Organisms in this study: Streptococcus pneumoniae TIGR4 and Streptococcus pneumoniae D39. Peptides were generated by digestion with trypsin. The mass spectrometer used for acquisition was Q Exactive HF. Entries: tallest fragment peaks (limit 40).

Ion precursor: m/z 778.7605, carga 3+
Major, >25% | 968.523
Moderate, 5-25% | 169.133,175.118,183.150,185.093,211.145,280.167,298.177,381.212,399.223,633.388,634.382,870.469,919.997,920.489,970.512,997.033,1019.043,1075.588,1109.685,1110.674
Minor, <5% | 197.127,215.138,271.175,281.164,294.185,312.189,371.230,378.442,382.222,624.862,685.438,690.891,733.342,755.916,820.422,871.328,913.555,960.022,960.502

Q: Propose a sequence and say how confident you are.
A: {"SPLTPVTEEDRPVVEAAAALIR": 0.99}

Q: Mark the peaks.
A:
ion	m/z
y1	175.118
y7	685.438
y9	913.555
y11	1109.685
y12 2+	633.388
y13 2+	690.891
y16 2+	870.469
y17 2+	919.997
y18 2+	968.523
y19 2+	1019.043
y20 2+	1075.588
b2	185.093
b3	298.177
b4	399.223
y2-NH3	271.175
y18-NH3 2+	960.022
b3-H2O	280.167
b4-H2O	381.212
a4	371.230
internal PV-CO	169.133
internal PL-CO	183.150
internal PV	197.127
internal PL	211.145
internal LT	215.138
internal PLT	312.189

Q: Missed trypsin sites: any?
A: None.